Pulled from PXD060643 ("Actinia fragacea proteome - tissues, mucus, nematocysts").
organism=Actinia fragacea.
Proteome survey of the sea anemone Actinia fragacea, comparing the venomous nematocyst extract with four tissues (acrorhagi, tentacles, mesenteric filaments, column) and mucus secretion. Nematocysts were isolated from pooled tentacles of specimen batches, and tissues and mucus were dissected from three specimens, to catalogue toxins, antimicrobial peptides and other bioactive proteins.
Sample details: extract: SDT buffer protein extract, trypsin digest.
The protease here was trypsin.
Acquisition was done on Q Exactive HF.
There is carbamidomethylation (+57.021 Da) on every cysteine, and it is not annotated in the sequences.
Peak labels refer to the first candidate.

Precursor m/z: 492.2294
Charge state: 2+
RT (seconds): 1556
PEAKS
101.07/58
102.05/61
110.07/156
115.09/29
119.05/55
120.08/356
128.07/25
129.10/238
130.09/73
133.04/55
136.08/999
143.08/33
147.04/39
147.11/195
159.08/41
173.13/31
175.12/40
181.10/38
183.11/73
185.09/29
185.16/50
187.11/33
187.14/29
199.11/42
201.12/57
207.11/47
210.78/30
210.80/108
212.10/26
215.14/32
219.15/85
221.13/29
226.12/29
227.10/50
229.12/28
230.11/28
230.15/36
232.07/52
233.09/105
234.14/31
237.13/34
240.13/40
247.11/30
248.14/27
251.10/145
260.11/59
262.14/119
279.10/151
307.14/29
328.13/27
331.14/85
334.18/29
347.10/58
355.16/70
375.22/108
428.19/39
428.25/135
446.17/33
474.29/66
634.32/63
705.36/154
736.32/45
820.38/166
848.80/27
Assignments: 147.11 y(1) +K, 262.14 y(2) +D, 375.22 y(3) +L, 474.29 y(4) +V, 634.32 y(5) +C, 705.36 y(6) +A, 820.38 y(7) +D, 279.10 b(2) +YD, 129.10 y(1)-18, 130.09 y(1)-17, 251.10 a(2), 201.12 int. LD-28, 229.12 int. LD, 232.07 int. AC, 260.11 int. CV, 331.14 int. ACV, 347.10 int. DAC, 446.17 int. DACV, 133.04 immonium C(cam), 136.08 immonium Y
Proposed peptides:
#1 YDACVLDK	0.99
Modified residues: only the fixed ones
Elemental formula: C42H66N10O15S
Calculated monoisotopic mass: 982.4430 Da
Mass error: +1.3 ppm
Share of listed intensity explained: 55%
Backbone bonds with an ion: 7 of 7
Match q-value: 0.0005
Protein match: NADH dehydrogenase [ubiquinone] 1 alpha subcomplex subunit 8 (LOC116296624, A0A6P8HVU3)
Measured neutral mass: 982.444 Da
Stretches of unproven order: none